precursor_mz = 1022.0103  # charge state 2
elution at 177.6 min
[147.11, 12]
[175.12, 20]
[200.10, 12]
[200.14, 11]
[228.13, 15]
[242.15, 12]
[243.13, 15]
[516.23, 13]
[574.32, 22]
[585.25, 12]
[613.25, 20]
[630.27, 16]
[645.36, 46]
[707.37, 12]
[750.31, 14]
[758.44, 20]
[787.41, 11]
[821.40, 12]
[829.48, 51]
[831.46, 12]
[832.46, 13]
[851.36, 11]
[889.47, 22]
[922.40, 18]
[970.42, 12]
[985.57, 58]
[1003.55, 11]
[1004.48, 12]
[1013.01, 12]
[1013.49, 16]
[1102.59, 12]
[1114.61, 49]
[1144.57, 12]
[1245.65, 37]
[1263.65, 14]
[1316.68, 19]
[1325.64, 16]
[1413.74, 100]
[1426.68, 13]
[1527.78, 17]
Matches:
#1 LESADNPAMEGVAIAAEQVK [confident, 99%]
PTMs: none
Formula: C86H143N23O32S
Calculated monoisotopic mass: 2041.9990 Da
Precursor mass error: +3.4 ppm
Cleavages seen: 12 of 19
Precursor neutral mass: 2042.006 Da
Stretches of unproven order: L1-E2, S3-D5, G11-V12, A16-V19
Peak labels: 147.11 [y1], 200.14 [int QV-CO], 228.13 [int QV], 243.13 [b2], 516.23 [b5], 574.32 [y5], 613.25 [b6-NH3], 630.27 [b6], 645.36 [y6], 707.37 [y14++], 758.44 [y7], 829.48 [y8], 985.57 [y10], 1013.01 [precursor-H2O++], 1013.49 [precursor-NH3++], 1114.61 [y11], 1245.65 [y12], 1316.68 [y13], 1413.74 [y14], 1527.78 [y15]

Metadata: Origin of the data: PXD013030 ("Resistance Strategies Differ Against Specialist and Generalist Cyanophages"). For digestion, trypsin was used. Instrument: Q Exactive; fragmentation: HCD.